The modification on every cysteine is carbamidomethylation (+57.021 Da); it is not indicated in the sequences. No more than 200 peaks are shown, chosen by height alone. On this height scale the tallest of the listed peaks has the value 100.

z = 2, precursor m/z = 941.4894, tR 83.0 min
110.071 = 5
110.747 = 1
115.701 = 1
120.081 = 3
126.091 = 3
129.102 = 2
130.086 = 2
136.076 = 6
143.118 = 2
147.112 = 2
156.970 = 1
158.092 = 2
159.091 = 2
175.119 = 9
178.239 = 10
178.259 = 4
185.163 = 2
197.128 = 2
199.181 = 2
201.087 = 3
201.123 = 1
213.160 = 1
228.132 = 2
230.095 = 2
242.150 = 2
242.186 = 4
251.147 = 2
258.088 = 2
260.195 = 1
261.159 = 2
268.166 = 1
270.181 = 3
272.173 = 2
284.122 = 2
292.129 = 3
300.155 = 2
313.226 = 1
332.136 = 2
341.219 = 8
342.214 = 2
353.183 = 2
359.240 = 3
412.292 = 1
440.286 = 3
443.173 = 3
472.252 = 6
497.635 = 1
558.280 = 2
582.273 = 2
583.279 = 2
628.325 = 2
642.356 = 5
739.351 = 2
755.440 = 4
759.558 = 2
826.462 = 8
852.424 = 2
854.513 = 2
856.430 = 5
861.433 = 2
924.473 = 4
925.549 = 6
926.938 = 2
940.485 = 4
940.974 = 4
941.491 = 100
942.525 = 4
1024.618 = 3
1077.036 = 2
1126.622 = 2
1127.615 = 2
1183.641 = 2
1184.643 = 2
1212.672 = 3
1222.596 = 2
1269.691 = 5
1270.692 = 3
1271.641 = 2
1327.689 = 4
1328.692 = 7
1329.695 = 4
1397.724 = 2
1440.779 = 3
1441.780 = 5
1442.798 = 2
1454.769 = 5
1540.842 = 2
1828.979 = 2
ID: AVPCGQGGMVAVLGLPAER
How sure: 99%
PTMs: only the fixed ones
Formula: C80H136N24O24S2
Monoisotopic mass: 1880.9601 Da
Mass error: +2.2 ppm
Explained intensity: 50%
Backbone bonds with an ion: 12 of 18
Termini: one end was not made by the enzyme
Order taken from the database: A1-V2, G5-Q6, G8-M9, G14-L15, P16-E18
Peak assignments: 175.119 y(1); 472.252 y(4); 642.356 y(6); 755.440 y(7); 854.513 y(8); 925.549 y(9); 1024.618 y(10); 1212.672 y(12); 1269.691 y(13); 1454.769 y(15); 856.430 y(17)^2; 268.166 b(3); 158.092 y(1)-NH3; 1222.596 b(13)-H2O; 143.118 a(2); 941.491 precursor^2; 270.181 internal VAV; 341.219 internal AVLG; 443.173 internal PCGQ; 1270.692 y(13)+i

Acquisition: The sample under study is from Moorella thermoacetica ATCC 39073. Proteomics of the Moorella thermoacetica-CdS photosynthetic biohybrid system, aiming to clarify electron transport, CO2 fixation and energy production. Experimental condition: strain: ATCC 39073. Digest: trypsin. Fragmentation by HCD; spectra measured on Orbitrap Fusion Lumos.